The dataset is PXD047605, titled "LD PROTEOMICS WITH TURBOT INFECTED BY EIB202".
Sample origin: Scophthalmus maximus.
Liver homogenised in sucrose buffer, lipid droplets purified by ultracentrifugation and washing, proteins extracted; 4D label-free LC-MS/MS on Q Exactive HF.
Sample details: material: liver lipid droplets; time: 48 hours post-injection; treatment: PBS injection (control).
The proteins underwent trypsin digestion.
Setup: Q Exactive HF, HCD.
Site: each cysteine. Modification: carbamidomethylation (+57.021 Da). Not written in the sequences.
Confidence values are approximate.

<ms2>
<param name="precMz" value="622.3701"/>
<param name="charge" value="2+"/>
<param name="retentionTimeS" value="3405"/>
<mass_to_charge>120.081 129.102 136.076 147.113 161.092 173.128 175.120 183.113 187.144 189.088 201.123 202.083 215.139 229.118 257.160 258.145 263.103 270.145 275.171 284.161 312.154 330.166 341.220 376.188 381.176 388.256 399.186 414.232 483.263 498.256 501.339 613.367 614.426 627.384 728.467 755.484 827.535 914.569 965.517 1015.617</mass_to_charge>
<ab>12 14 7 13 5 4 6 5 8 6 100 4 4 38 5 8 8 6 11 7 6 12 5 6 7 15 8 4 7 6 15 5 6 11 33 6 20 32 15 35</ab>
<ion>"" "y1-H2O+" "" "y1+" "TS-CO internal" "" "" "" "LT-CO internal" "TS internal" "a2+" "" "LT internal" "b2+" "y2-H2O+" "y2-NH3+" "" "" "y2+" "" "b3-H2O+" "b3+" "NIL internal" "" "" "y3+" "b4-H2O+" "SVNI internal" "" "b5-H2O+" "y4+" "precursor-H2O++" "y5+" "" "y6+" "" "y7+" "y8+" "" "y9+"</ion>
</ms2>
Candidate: DLTSVNILLQK
Assignment confidence: 0.90
Next best: -
PTMs: none; Chemical formula: C55H98N14O18; Calculated monoisotopic mass: 1242.7184 Da; Precursor mass error: +5.9 ppm; Matched intensity: 79%; Cleavages seen: 9 of 10; Precursor neutral mass: 1242.726 Da